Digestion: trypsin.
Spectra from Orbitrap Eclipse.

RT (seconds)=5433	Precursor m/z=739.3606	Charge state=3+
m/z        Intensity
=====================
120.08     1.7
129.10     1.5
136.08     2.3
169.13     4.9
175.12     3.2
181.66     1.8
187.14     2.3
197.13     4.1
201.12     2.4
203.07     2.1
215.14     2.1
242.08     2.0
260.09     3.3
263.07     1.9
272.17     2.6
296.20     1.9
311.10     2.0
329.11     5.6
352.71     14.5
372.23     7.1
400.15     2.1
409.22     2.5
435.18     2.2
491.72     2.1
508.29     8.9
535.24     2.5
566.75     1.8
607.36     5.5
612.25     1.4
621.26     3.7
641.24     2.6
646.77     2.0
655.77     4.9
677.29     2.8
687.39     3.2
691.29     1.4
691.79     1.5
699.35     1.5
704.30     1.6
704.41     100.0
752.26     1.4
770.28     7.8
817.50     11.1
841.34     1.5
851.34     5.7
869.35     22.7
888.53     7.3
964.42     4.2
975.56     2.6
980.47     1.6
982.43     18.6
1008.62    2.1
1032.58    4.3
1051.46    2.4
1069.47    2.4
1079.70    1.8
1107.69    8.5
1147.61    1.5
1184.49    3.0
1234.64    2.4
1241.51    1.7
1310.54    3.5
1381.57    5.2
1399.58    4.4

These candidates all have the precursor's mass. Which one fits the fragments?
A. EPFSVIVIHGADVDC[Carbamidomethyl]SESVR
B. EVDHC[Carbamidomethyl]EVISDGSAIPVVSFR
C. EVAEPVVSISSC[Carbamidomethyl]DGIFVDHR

Select B (EVDHC[Carbamidomethyl]EVISDGSAIPVVSFR). b and y ions matched: 1 for A, 24 for B and 1 for C.

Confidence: confident, 99%
Assignments:
ion	m/z
y6	704.41
b7	869.35
b8	982.43
y6++	352.71
y7	817.50
y4	508.29
b6	770.28
y8	888.53
b7-H2O	851.34
y5	607.36
b13-H2O	1381.57
internal PV-CO	169.13
b12-H2O++	655.77
b13	1399.58
y10	1032.58
b8-H2O	964.42
internal PV	197.13
b11++	621.26
b12-H2O	1310.54
internal SDG	260.09
y1	175.12
y6-NH3	687.39
b10	1184.49
b5	641.24
y9	975.56
y3	409.22
b9++	535.24
b9-H2O	1051.46
b9	1069.47
y12	1234.64
a2	201.12
b7++	435.18
internal SD	203.07
b8++	491.72
internal SDG-H2O	242.08
internal PVV	296.20
b11	1241.51
F immonium	120.08
y11	1147.61
b13-H2O++ isotope	691.79
b13-H2O++	691.29
b11-H2O++	612.25